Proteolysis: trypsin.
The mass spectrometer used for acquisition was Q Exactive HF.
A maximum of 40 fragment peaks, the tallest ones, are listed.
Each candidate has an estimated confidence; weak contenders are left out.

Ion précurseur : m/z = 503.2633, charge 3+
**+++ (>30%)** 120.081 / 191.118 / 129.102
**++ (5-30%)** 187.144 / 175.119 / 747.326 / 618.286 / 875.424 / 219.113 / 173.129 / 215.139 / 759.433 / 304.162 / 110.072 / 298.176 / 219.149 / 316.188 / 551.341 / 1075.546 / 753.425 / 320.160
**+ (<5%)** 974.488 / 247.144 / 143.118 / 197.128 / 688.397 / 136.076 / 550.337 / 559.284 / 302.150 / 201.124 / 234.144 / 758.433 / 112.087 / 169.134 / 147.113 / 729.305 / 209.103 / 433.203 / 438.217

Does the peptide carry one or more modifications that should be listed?
None.

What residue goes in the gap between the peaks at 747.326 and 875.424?
Difference 128.098, in line with lysine (K) (residue mass 128.095).

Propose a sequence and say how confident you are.
AFTLTVKEGQEER 99%

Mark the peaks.
- Imm-R-NH3, 112.087
- Imm-F, 120.081
- internal TV-CO, 173.129
- y1, 175.119
- internal TL-CO, 187.144
- a2, 191.118
- internal TL-H2O, 197.128
- internal TV, 201.124
- internal TL, 215.139
- b2, 219.113
- internal TLT-H2O, 298.176
- b3-H2O, 302.150
- y2, 304.162
- internal TLT, 316.188
- b3, 320.160
- y3, 433.203
- y7^2+, 438.217
- y5, 618.286
- y6, 747.326
- y7, 875.424
- y8, 974.488
- y9, 1075.546

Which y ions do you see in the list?
y1, y2, y3, y5, y6, y7, y8 and y9.

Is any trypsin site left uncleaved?
The peptide has 1, after K7.

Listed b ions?
b2 and b3.

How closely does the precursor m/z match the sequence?
Since the calculated m/z is 503.2632, the error works out to +0.2 ppm.